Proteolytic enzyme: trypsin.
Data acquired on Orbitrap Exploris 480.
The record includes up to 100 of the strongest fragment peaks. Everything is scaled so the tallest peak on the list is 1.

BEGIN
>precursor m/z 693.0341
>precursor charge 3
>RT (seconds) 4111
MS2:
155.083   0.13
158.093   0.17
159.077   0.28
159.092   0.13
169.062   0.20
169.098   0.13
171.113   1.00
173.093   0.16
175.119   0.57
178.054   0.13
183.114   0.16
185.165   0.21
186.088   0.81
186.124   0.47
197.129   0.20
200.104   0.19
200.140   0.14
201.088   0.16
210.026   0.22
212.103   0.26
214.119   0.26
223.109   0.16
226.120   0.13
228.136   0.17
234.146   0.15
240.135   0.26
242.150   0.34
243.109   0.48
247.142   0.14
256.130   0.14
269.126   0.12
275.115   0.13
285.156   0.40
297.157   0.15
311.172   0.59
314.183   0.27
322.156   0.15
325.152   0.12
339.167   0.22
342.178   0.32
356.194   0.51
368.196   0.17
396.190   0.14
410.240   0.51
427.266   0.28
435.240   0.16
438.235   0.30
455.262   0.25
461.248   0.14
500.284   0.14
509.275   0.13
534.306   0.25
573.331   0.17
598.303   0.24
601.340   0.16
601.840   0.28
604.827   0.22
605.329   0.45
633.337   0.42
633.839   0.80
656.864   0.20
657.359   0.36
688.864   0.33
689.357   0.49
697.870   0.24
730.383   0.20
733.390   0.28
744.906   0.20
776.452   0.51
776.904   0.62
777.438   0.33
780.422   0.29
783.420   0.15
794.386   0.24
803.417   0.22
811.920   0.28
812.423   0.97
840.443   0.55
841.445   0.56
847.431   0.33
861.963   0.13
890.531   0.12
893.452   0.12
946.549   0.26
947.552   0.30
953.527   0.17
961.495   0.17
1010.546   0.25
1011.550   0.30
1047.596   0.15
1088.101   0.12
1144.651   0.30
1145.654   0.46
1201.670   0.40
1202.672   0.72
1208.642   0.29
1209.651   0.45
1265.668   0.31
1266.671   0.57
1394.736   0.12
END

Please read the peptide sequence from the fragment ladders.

The precursor ion at m/z 693.0341 carries charge 3+, so its neutral mass is 2076.080 Da.

y series, reading in from the C-terminus, initial value water plus a proton (19.018):
y1 175.119: +156.101 = R
y2 322.156: +147.037 = M(+15.99)
y3 435.240: +113.084 = L/I
y4 598.303: +163.063 = Y
y5 783.420: +185.117 = K(+57.02)
y6 840.443: +57.023 = G
y7 953.527: +113.084 = L/I
y8 1010.546: +57.019 = G
y10 1208.642: +198.096 = a mass that would fit P + T
y11 1265.668: +57.026 = G
Final y -> MH+: 811.42 = unidentified residues

b series, read from the N-terminus, beginning at a proton (1.007):
b2 171.113: +170.106 = a mass that would fit A + V, or G + L/I
b3 242.150: +71.037 = A
b4 356.194: +114.044 = N
b5 455.262: +99.068 = V
b? 812.423: +357.161 = unidentified residues

So far the sequence reads {170.106}ANV{357.161}G{198.096}GLGK(cam)YLM(ox)R, with masses in place of the unread parts. Leu and Ile weigh the same, so both are written L.

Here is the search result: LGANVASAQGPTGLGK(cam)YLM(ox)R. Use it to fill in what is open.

The gap of 170.106 is LG, calculated 170.106.
The gap of 357.161 is ASAQ, calculated 357.165.
The gap of 198.096 is PT, calculated 198.100.
Total: 2076.079 Da calculated, 2076.080 Da from the precursor.

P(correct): 90%
Interpreted peaks: {"y1": 175.12, "y2": 322.16, "y3": 435.24, "y4": 598.30, "y5": 783.42, "y6": 840.44, "y7": 953.53, "y8": 1010.55, "y10": 1208.64, "y10 2+": 604.83, "y11": 1265.67, "y11 2+": 633.34, "y15 2+": 811.92, "b2": 171.11, "b3": 242.15, "b4": 356.19, "b5": 455.26, "b9": 812.42, "y1-NH3": 158.09, "y4-CH4SO": 534.31, "y8-CH4SO": 946.55, "y9-CH4SO": 1047.60, "y10-CH4SO": 1144.65, "y11-CH4SO": 1201.67, "y11-CH4SO 2+": 601.34, "b4-NH3": 339.17, "b5-NH3": 438.24, "b6-NH3": 509.28, "a5": 427.27, "GLG internal": 228.14, "GAN internal": 243.11, "GPT internal": 256.13, "ANV internal": 285.16, "GANV internal": 342.18, "y6 isotope": 841.45, "y8-CH4SO isotope": 947.55, "y8 isotope": 1011.55}